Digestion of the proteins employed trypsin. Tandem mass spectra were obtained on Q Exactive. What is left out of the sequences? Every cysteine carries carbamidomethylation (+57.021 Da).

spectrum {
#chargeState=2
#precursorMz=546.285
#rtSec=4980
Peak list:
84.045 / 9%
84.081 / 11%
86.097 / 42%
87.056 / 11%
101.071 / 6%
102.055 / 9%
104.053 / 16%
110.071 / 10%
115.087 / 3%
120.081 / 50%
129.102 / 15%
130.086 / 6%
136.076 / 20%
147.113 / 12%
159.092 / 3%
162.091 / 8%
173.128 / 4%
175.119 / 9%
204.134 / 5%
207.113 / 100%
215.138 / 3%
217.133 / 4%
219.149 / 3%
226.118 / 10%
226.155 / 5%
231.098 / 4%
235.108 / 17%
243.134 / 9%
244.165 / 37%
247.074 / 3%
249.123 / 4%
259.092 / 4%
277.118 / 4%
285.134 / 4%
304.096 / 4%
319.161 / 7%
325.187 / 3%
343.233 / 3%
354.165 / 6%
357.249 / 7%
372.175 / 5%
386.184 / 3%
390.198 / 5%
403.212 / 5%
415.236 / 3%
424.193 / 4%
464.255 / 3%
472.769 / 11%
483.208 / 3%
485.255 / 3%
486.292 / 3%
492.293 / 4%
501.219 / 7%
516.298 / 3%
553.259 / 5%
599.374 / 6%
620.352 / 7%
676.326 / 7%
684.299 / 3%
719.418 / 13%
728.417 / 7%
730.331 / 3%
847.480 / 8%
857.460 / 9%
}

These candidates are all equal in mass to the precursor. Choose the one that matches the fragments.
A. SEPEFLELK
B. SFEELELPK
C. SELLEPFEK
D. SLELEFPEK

B fits best. Totals of matched b and y ions: 1 for A, 8 for B, 1 for C and 1 for D.

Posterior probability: 0.99
Peak labels:
207.113	a2
120.081	immonium F
86.097	immonium L/I
244.165	y2
235.108	b2
129.102	y1-H2O
147.113	y1
84.081	immonium K-NH3
243.134	int. EL
857.460	y7
84.045	immonium E-H2O
102.055	immonium E
357.249	y3
501.219	int. EELE
728.417	y6
130.086	y1-NH3
599.374	y5
354.165	int. EEL-H2O
372.175	int. EEL
226.155	y2-H2O
259.092	int. EE
249.123	int. FE-CO
277.118	int. FE
231.098	int. EE-CO
215.138	int. EL-CO
486.292	y4
Probably mixed in: MDGLCIPMR [z=2] - y1 175.119, b2 247.074, b3 304.096, y3 403.212, y4 516.298, y5 676.326